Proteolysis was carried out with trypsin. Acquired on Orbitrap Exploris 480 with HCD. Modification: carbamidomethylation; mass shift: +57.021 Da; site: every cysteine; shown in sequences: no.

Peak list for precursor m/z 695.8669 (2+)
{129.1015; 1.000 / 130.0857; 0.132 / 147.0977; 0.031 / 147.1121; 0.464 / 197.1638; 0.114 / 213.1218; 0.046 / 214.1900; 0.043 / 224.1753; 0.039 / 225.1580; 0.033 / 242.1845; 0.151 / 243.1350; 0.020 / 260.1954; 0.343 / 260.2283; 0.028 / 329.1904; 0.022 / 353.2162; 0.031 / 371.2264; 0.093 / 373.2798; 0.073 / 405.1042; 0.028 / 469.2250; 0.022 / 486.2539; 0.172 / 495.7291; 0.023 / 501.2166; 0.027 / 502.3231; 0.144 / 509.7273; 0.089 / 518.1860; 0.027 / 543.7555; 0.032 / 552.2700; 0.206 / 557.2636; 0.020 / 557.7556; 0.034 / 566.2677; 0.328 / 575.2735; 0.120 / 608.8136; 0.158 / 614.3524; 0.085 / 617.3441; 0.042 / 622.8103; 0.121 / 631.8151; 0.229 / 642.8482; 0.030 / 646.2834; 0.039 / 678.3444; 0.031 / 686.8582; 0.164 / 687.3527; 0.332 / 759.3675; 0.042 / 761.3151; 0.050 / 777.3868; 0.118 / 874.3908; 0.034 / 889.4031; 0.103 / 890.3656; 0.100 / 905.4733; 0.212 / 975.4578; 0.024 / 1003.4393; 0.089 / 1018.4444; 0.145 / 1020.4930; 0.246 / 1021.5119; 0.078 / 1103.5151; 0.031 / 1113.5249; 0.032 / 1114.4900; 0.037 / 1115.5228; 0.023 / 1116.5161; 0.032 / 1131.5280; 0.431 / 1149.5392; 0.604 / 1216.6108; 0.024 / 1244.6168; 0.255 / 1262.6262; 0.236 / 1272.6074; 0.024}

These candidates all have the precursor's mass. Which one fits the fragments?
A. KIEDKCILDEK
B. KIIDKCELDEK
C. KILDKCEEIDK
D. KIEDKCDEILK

Result: D, KIEDKCDEILK. Ion types: b and y; matched: 15 for A, 8 for B, 8 for C and 22 for D.

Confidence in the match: high, 99%
Fragment ions:
129.1015 → y1-H2O
130.0857 → y1-NH3
147.1121 → y1
214.1900 → a2
224.1753 → b2-H2O
225.1580 → b2-NH3
242.1845 → b2
243.1350 → IE internal
260.1954 → y2
353.2162 → b3-H2O
371.2264 → b3
373.2798 → y3
405.1042 → CDE internal
469.2250 → b4-NH3
486.2539 → b4
501.2166 → b8-NH3++
502.3231 → y4
509.7273 → b8++
518.1860 → CDEI internal
557.2636 → b9-H2O++
557.7556 → b9-NH3++
566.2677 → b9++
575.2735 → y9++
614.3524 → b5
617.3441 → y5
622.8103 → b10++
631.8151 → y10++
686.8582 → p-H2O++
687.3527 → p-NH3++
759.3675 → y6-H2O
889.4031 → b7
905.4733 → y7
1018.4444 → b8
1020.4930 → y8
1113.5249 → b9-H2O
1131.5280 → b9
1149.5392 → y9
1216.6108 → a10
1244.6168 → b10
1262.6262 → y10